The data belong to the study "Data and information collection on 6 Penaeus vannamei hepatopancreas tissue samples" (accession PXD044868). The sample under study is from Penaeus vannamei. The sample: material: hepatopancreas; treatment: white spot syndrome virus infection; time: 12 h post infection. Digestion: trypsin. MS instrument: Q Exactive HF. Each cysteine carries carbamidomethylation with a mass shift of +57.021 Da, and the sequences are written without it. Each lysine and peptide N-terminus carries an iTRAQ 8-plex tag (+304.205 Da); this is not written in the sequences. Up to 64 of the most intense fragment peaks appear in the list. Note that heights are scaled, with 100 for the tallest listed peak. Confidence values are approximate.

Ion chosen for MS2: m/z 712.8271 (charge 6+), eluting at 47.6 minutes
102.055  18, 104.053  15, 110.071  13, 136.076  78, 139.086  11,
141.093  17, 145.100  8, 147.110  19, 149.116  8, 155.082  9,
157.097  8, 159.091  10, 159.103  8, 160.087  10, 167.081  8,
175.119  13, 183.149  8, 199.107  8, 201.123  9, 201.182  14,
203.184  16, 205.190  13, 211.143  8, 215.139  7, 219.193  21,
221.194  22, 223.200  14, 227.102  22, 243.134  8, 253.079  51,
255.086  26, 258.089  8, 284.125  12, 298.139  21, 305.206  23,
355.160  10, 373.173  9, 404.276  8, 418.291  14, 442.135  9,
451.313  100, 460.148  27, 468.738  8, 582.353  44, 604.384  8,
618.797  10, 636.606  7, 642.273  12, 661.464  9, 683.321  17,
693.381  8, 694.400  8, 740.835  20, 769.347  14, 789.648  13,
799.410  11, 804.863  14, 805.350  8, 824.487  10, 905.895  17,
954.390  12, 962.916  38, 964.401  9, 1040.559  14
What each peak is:
| m/z | ion |
|---|---|
| 451.313 | y(1) |
| 582.353 | y(2) |
| 824.487 | y(4) |
| 1040.559 | y(6) |
| 799.410 | b(4) |
| 468.738 | b(5)++ |
| 618.797 | b(7)++ |
| 683.321 | b(8)++ |
| 740.835 | b(9)++ |
| 769.347 | b(10)++ |
| 804.863 | b(11)++ |
| 905.895 | b(13)++ |
| 962.916 | b(14)++ |
| 642.273 | b(14)+++ |
| 693.381 | y(3)-H2O |
| 954.390 | b(14)-NH3++ |
| 155.082 | int. GP |
| 199.107 | int. PE-CO |
| 215.139 | int. EI-CO |
| 227.102 | int. PE |
| 243.134 | int. EI |
| 258.089 | int. PC |
| 284.125 | int. GPE |
| 298.139 | int. PEA |
| 355.160 | int. AGPE |
| 460.148 | int. PCSD |
| 102.055 | imm E |
| 104.053 | imm M |
| 110.071 | imm H |
| 136.076 | imm Y |
| 159.091 | imm W |
ID: NWGHHWNEN[+0.9840]GASDNPCSDIYAGPEAFSEIEMK (90%)
Mods: deamidation on N9 | Molecular formula: C172[13C]14H267N49[15N]2O61S2 | Calculated monoisotopic mass: 4270.9210 Da | Precursor mass error: -0.5 ppm | Matched intensity: 58% | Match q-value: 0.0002 | Stretches of unproven order: N1-H4, W6-N7, S12-D13, P15-F26, S27-E28, I29-E30